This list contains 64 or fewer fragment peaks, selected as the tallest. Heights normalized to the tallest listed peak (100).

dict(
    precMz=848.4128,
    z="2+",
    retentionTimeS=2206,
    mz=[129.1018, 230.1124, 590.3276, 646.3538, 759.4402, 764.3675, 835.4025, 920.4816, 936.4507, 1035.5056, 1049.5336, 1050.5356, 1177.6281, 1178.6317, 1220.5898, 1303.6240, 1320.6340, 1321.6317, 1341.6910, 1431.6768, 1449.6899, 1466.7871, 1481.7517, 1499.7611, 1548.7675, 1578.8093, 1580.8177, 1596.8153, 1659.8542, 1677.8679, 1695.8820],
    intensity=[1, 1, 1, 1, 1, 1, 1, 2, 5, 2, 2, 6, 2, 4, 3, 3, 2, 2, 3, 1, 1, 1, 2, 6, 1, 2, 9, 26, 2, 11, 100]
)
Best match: KSQVFSTAADGQTQVE - strong, 90%
Modified residues: none
Molecular formula: C71H114N20O28
Calculated monoisotopic mass: 1694.8111 Da
Precursor mass error: -0.1 ppm
Explained intensity: 8%
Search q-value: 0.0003
Protein match: Stress-70 protein, mitochondrial (HSPA9, Q3ZCH0)
Neutral mass: 1694.811 Da
Assigned peaks: 590.3276 is b5, 920.4816 is b9, 1035.5056 is b10, 1220.5898 is b12, 1321.6317 is b13, 1449.6899 is b14, 1548.7675 is b15, 1303.6240 is b13-H2O, 1431.6768 is b14-H2O
Likely also present: VPGTYKITASARGYNP (2+, m/z 847.95): 230.1124 is y2, 646.3538 is b6, 759.4402 is b7, 764.3675 is y7, 835.4025 is y8, 936.4507 is y9, 1049.5336 is y10, 1177.6281 is y11

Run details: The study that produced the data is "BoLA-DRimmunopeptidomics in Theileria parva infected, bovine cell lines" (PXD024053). The sample was taken from Bos taurus. Immunopeptidomics of Theileria parva-infected bovine lymphocyte cell lines with defined BoLA genotypes, to identify parasite peptides presented by BoLA-I and BoLA-DR as candidate T-cell antigens. These runs hold BoLA-DR (ILA-21) eluted peptides from individual cell lines, split into pooled odd and even HPLC fractions. The peptides went into the measurement without being digested by a protease.